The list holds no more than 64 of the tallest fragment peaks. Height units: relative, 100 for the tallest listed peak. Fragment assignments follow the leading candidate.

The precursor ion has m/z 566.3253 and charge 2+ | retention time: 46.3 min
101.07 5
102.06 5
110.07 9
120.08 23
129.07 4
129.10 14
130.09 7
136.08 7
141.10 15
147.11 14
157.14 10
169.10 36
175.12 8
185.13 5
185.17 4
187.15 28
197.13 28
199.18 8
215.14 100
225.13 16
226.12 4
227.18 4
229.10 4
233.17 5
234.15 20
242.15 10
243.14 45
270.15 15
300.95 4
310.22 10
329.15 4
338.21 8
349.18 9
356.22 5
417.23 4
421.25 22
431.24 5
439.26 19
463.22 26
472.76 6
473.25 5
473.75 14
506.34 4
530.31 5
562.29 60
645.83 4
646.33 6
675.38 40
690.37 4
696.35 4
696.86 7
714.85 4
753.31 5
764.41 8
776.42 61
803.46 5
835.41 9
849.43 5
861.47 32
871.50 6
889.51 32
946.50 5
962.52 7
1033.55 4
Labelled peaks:
  147.11 y1 +K
  234.15 y2 +S
  349.18 y3 +D
  463.22 y4 +N
  562.29 y5 +V
  675.38 y6 +I
  776.42 y7 +T
  889.51 y8 +L
  243.14 b2 +EL
  356.22 b3 +L
  129.10 y1-H2O
  130.09 y1-NH3
  871.50 y8-H2O
  225.13 b2-H2O
  338.21 b3-H2O
  439.26 b4-H2O
  102.06 a1
  215.14 a2
  199.18 LL-CO internal
  227.18 LL internal
  329.15 VND internal
Likeliest peptide: ELLTIVNDSK
Confidence: very strong, 99%
Modifications: none
Monoisotopic mass: 1130.6183 Da
Matched intensity: 55%
Bonds covered: 8 of 9
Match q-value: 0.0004
Taxon: Carnobacterium maltaromaticum
Observed mass: 1130.636 Da
Residues the ladder does not order: E1-L2

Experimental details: Sample conditions: material: bacterial cells; medium: meat simulation medium; time: exponential growth phase. The sample was digested using trypsin. Fragmentation by HCD; spectra measured on Q Exactive HF-X.